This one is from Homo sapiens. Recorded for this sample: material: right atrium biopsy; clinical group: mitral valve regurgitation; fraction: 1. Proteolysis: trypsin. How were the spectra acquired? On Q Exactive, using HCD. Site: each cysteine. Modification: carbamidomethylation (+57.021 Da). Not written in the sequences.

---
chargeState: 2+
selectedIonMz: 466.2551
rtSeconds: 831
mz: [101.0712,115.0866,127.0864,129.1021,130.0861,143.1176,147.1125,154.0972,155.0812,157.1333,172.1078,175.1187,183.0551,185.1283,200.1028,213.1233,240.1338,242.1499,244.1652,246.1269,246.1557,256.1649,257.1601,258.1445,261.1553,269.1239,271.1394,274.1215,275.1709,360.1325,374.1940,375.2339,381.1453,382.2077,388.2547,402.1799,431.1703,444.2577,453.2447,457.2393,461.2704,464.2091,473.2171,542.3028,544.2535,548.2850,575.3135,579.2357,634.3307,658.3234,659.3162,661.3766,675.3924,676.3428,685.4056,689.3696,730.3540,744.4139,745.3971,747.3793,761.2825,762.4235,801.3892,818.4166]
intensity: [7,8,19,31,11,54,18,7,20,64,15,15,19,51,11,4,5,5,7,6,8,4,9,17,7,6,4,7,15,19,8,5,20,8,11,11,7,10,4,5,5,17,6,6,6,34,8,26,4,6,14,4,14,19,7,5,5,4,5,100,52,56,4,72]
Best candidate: LAAQCIQK
Probability: 99%
Modified residues: only the fixed ones; Molecular formula: C39H70N12O12S; Cleavages seen: 7 of 7; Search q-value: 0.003; Protein match: Unconventional myosin-XVIIIb (MYO18B, Q8IUG5); Protein positions: 1364-1371; Measured neutral mass: 930.496 Da
Ion assignments:
  101.0712 immonium Q
  129.1021 y1-H2O
  130.0861 y1-NH3
  147.1125 y1
  157.1333 a2
  172.1078 int(AQ-CO)
  185.1283 b2
  200.1028 int(AQ)
  242.1499 int(IQ)
  246.1269 int(CI-CO)
  256.1649 b3
  257.1601 y2-H2O
  258.1445 y2-NH3
  271.1394 int(AAQ)
  274.1215 int(CI)
  275.1709 y2
  360.1325 int(AQC)
  374.1940 y6^2
  388.2547 y3
  402.1799 int(QCI)
  431.1703 int(AAQC)
  473.2171 int(AQCI)
  544.2535 b5
  548.2850 y4
  659.3162 y5-NH3
  676.3428 y5
  730.3540 y6-NH3
  747.3793 y6
  801.3892 y7-NH3
  818.4166 y7